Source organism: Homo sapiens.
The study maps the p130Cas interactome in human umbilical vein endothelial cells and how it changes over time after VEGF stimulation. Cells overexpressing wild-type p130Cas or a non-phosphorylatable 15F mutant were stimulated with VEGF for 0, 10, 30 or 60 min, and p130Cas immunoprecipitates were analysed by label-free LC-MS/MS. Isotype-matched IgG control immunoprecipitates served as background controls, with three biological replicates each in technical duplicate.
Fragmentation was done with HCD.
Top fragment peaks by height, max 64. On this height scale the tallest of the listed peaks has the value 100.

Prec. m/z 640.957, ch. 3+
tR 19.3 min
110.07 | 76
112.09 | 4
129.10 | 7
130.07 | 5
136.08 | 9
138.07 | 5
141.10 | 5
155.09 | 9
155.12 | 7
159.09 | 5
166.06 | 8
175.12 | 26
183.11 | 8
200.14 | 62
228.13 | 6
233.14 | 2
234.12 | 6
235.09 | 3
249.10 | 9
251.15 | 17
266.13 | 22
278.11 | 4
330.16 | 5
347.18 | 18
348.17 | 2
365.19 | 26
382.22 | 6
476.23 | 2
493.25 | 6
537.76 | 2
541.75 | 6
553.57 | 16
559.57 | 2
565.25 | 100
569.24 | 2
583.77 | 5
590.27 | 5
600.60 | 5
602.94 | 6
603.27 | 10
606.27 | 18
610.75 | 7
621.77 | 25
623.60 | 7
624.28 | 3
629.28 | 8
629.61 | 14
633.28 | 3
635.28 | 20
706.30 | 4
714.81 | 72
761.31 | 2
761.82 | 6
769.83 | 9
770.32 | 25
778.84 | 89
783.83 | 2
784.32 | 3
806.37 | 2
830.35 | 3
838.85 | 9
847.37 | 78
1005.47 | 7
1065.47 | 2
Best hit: NIHQWC[Carbamidomethyl]GSNSNRYER (prob. 0.90)
Molecular formula: C79H117N29O26S
Protein match: Gelsolin (GSN, P06396)
Position in protein: 223-237
Residues the ladder does not order: G7-E14
Annotation:
  565.25 y13+++
  778.84 y12++
  847.37 y13++
  110.07 immonium H
  714.81 y11++
  200.14 a2+
  365.19 b3+
  175.12 y1+
  770.32 y12-NH3++
  621.77 y10++
  266.13 internal-HQ
  635.28 precursor-NH3+++
  347.18 b3-H2O+
  251.15 internal-IH
  603.27 y14+++ isotope
  136.08 immonium Y
  769.83 y12-H2O++
  838.85 y13-NH3++
  228.13 b2+
  541.75 y9++
  602.94 y14+++
  493.25 b4+
  159.09 immonium W
  112.09 immonium R-NH3
  706.30 y11-NH3++
  1065.47 y9-NH3+
  348.17 b3-NH3+
  476.23 b4-NH3+